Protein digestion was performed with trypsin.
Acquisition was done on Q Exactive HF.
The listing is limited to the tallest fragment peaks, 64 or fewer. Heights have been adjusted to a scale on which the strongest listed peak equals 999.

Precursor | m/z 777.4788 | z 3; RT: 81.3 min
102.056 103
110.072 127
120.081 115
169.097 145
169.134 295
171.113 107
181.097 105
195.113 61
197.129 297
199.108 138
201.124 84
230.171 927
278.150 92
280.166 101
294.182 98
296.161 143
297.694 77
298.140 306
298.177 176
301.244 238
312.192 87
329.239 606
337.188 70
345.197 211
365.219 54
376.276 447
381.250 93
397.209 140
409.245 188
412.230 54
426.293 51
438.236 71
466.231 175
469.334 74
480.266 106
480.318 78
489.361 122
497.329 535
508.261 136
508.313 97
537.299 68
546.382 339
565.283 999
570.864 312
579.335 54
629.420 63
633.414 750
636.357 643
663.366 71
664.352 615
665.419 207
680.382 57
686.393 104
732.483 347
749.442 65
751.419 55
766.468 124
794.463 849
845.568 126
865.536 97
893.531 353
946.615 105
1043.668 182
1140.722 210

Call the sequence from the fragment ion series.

Precursor at m/z 777.4788 and 3+, hence neutral mass 2329.415 Da.

y-ion ladder, read starting at the C-terminus, from H2O plus a proton (19.018):
y1 376.276: +357.258 = K(+229.16)
y2 489.361: +113.085 = L/I
y3 546.382: +57.021 = G
y4 633.414: +87.032 = S
y5 732.483: +99.069 = V
y6 845.568: +113.085 = L/I
y7 946.615: +101.047 = T
y8 1043.668: +97.053 = P
y9 1140.722: +97.054 = P
Whole peptide (MH+) minus the last y ion: 1189.70 = a stretch that the mass alone does not identify

With a proton (1.007) as the starting point, the b ladder from the N-terminus reads:
b1 329.239: +328.232 = V with the terminal +229.16
b2 426.293: +97.054 = P
b3 497.329: +71.036 = A
b5 665.419: +168.090 = possibly A + P
b6 794.463: +129.044 = E
b7 893.531: +99.068 = V

Joining the ladders at b 893.531 and y 1140.722: 297.18 = a stretch that the mass alone does not identify

So far the sequence reads (tmt)-VPA{168.090}EV{297.18}PPTLVSGLK(tmt), with masses in place of the unread parts. Each L may be isoleucine.

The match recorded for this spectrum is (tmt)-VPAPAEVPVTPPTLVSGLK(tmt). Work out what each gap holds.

PA accounts for the 168.090 gap (calc. 168.090).
PVT accounts for the 297.18 gap (calc. 297.169).
Calculated mass 2329.403 Da; observed 2329.415 Da.

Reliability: 0.99
Fragment ions: 102.056 is imm. E, 169.097 is internal PA, 169.134 is internal VP-CO, 171.113 is internal GL, 181.097 is internal TP-H2O, 195.113 is internal PP, 197.129 is internal VP, 199.108 is internal TP, 201.124 is internal VT, 230.171 is tag ion, 278.150 is internal TPP-H2O, 280.166 is internal PVT-H2O, 294.182 is internal PTL-H2O, 296.161 is internal TPP, 298.140 is internal PAE, 298.177 is internal PVT, 301.244 is a1, 312.192 is internal PTL, 329.239 is b1, 337.188 is internal PAPA, 376.276 is y1, 397.209 is internal PAEV, 409.245 is internal PPTL, 426.293 is b2, 466.231 is internal PAPAE, 469.334 is a3, 489.361 is y2, 497.329 is b3, 508.313 is internal PPTLV, 546.382 is y3, 570.864 is y9^2, 633.414 is y4, 665.419 is b5, 732.483 is y5, 766.468 is a6, 794.463 is b6, 845.568 is y6, 865.536 is a7, 893.531 is b7, 946.615 is y7, 1043.668 is y8, 1140.722 is y9